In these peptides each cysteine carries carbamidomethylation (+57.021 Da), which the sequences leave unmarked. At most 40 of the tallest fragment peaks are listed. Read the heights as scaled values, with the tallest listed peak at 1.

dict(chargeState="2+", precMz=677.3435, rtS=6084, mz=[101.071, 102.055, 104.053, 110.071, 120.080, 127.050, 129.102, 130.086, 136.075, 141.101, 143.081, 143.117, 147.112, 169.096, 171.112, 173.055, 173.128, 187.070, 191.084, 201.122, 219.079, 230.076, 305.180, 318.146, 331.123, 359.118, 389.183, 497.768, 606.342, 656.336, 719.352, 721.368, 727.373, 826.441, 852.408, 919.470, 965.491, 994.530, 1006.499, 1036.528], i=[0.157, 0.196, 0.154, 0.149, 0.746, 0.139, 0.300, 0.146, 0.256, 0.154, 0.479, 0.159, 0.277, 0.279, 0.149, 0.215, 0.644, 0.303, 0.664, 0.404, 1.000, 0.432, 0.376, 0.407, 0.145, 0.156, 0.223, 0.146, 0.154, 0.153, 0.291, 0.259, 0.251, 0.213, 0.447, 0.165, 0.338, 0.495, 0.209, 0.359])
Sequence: SMVALMDTSITGK
Conf.: secure, 99%
Mods: none
Calculated monoisotopic mass: 1352.6680 Da
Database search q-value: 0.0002
Species: Sparus aurata
Observed mass: 1352.672 Da
Order not fixed by the main ion series: S1-M2, T8-I10, T11-G12
Identified fragments: y1 (147.112) | y3 (305.180) | y6 (606.342) | y7 (721.368) | y8 (852.408) | y9 (965.491) | y10 (1036.528) | b2 (219.079) | b3 (318.146) | b4 (389.183) | y1-H2O (129.102) | y1-NH3 (130.086) | a2 (191.084) | immonium M (104.053)

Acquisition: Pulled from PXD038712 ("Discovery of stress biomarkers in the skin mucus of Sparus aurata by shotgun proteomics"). Taxonomy: Sparus aurata. The sample: material: skin mucus; treatment: hypoxia. Digestion enzyme: trypsin. Spectra were acquired on Q Exactive.